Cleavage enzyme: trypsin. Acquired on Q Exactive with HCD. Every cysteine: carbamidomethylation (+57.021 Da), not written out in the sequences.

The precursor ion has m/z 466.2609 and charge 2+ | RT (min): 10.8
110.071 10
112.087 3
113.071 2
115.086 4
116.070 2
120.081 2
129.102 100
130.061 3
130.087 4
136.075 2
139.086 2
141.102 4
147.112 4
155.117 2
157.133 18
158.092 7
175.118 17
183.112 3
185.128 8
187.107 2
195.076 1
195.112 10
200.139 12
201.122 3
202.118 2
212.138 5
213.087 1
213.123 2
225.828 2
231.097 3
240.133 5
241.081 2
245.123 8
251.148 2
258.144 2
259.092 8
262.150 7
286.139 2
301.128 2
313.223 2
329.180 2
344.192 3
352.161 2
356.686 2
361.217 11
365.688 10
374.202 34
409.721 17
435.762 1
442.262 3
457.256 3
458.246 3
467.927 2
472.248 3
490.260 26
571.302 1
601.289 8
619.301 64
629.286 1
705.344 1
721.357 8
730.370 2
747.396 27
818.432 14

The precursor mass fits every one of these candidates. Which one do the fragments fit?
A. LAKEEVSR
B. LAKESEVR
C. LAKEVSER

LAKEEVSR (A). Ion matches (b and y): 13 for A, 10 for B and 10 for C.

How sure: almost certain
Fragment annotation:
immonium R-NH3: 112.09
a2: 157.13
y1-NH3: 158.09
y1: 175.12
b2: 185.13
int(VS): 187.11
int(AK): 200.14
b4-NH3 2+: 213.12
int(EE-CO): 231.10
int(KE-H2O): 240.13
int(EE-H2O): 241.08
y2-NH3: 245.12
int(KE): 258.14
int(EE): 259.09
y2: 262.15
b3: 313.22
int(AKE): 329.18
y3-NH3: 344.19
y3: 361.22
y6-NH3 2+: 365.69
y6 2+: 374.20
y7 2+: 409.72
b4: 442.26
parent-H2O 2+: 457.26
y4-H2O: 472.25
y4: 490.26
b5: 571.30
y5-H2O: 601.29
y5: 619.30
y6-NH3: 730.37
y6: 747.40
y7: 818.43